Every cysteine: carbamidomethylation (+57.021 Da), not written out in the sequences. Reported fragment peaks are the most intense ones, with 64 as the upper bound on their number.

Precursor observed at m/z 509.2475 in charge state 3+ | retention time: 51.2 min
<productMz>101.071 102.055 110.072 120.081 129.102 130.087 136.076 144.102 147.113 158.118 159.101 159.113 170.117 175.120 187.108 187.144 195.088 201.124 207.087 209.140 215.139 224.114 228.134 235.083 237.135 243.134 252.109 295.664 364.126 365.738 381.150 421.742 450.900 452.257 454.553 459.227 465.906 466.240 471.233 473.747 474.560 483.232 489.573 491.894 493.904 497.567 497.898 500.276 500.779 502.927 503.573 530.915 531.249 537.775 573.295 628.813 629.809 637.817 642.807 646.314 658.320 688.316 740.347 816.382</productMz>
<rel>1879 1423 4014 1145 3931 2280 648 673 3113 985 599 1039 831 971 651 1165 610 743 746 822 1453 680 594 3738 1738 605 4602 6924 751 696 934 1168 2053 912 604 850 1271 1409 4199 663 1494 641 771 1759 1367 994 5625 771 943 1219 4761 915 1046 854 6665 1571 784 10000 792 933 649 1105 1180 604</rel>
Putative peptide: NHEAQIQDMRQR
Estimated confidence: confident
Close rivals: -
Modified residues: none
Molecular formula: C60H100N24O21S
Monoisotopic mass: 1524.7216 Da
Error: -0.6 ppm
Intensity explained: 51%
Bonds covered: 7 of 11
Protein match: Myosin-10 (MYH10, P35580)
Species: Homo sapiens
Order not fixed by the main ion series: I6-D8, M9-Q11
Peaks accounted for:
101.071  Q immonium
102.055  E immonium
110.072  H immonium
175.120  y1
224.114  a2
235.083  b2-17
252.109  b2
295.664  y4^2
364.126  b3-17
381.150  b3
471.233  y11^3
473.747  y7^2
503.573  precursor-17^3
537.775  y8^2
573.295  y9^2
628.813  y10-18^2
637.817  y10^2
688.316  y5-17
816.382  y6-17

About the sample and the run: Species of origin: Homo sapiens. Peptides were generated by digestion with trypsin. The fragments were produced by HCD.